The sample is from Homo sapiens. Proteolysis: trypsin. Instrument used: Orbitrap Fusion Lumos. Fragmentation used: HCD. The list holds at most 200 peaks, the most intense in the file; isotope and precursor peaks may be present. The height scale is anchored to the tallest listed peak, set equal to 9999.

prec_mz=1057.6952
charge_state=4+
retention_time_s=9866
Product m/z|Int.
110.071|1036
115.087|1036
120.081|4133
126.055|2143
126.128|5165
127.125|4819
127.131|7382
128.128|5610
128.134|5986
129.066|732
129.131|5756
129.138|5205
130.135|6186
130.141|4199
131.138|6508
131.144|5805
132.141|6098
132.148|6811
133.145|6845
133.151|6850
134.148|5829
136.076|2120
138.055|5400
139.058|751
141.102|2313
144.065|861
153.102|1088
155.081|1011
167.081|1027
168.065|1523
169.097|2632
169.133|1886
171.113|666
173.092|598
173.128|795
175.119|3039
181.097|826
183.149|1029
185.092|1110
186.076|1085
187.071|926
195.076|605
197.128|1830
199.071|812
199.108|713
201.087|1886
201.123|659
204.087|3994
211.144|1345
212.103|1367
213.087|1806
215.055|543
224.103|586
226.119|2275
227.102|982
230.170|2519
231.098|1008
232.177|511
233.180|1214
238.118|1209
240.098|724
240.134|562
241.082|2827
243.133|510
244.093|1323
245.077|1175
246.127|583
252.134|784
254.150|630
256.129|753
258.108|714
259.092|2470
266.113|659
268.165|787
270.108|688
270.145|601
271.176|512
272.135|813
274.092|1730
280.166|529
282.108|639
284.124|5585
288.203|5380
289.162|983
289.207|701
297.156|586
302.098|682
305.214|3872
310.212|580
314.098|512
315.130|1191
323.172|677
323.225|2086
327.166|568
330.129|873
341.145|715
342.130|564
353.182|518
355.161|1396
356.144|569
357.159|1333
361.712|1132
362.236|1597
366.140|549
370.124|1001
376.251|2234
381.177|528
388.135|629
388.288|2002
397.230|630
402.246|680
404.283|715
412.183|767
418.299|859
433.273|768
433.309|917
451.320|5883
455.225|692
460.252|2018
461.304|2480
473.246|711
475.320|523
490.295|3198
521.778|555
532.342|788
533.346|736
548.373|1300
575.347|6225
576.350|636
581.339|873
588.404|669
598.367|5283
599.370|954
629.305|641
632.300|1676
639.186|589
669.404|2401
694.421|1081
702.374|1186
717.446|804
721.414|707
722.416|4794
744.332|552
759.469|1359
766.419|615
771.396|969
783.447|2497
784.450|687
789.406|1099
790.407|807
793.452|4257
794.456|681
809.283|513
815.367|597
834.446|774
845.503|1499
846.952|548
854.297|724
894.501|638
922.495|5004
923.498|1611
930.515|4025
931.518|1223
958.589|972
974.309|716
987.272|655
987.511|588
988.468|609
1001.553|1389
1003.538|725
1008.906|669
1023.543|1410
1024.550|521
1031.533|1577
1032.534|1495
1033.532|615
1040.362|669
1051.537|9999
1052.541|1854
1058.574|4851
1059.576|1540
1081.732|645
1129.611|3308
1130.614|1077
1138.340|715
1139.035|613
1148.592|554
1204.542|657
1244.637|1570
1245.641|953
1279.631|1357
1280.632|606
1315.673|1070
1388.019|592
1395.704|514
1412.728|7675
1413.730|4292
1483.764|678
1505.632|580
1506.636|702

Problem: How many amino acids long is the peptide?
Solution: Length: 36 residues.

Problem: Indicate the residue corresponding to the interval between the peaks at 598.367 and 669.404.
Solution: A gap of 71.037 fits alanine (A), residue mass 71.037.

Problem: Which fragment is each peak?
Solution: 120.08 is imm(F), 126.13 is tag reporter, 127.13 is tag reporter, 127.13 is tag reporter, 128.13 is tag reporter, 128.13 is tag reporter, 129.13 is tag reporter, 129.14 is tag reporter, 130.14 is tag reporter, 130.14 is tag reporter, 131.14 is tag reporter, 131.14 is tag reporter, 132.14 is tag reporter, 132.15 is tag reporter, 133.15 is tag reporter, 133.15 is tag reporter, 134.15 is tag reporter, 175.12 is y1+, 240.13 is int. AAP, 244.09 is int. DAG, 258.11 is int. ADA, 268.17 is int. APV, 272.14 is y2-NH3+, 284.12 is int. PAD, 289.16 is y2+, 302.10 is int. EDG, 305.21 is intact tag, 310.21 is int. PVI, 315.13 is int. ADAG, 330.13 is int. AEE, 355.16 is int. APAD, 356.14 is int. EEP, 357.16 is int. PMQ, 362.24 is b1+, 370.12 is int. EEE-H2O, 388.14 is int. EEE, 402.25 is y3+, 412.18 is int. PADAG, 433.31 is a2+, 461.30 is b2+, 575.35 is b3+, 576.35 is b3+ iso1, 581.34 is y5-NH3+, 598.37 is y5+, 599.37 is y5+ iso1, 639.19 is int. PMQS(ph)D, 669.40 is y6+, 694.42 is a4+, 722.42 is b4+, 766.42 is y7-NH3+, 783.45 is y7+, 784.45 is y7+ iso1, 793.45 is b5+, 794.46 is b5+ iso1, 894.50 is a6+, 922.50 is b6+, 923.50 is b6+ iso1, 930.52 is y8+, 931.52 is y8+ iso1, 1001.55 is y9+, 1023.54 is a7+, 1024.55 is a7+ iso1, 1051.54 is b7+, 1052.54 is b7+ iso1, 1129.61 is y11+, 1130.61 is y11+ iso1, 1148.59 is b8+, 1244.64 is y12+, 1245.64 is y12+ iso1, 1279.63 is b9+, 1280.63 is b9+ iso1, 1315.67 is y13+, 1395.70 is y14-NH3+, 1412.73 is y14+, 1413.73 is y14+ iso1, 1483.76 is y15+

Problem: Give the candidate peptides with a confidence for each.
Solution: (tmtpro)-GVNFAEEPMQS(ph)DS(ph)EDGEEEEAAPADAGAFNAPVINR
Match probability: 99%
Could also be: none

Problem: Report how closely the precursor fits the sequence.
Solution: m/z (calc) = 1057.6979; error = -2.6 ppm.

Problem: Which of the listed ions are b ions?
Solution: b1, b2, b3, b4, b5, b6, b7, b8 and b9.

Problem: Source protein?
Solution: cAMP-dependent protein kinase type II-beta regulatory subunit (PRKAR2B, P31323), residues 73 to 108.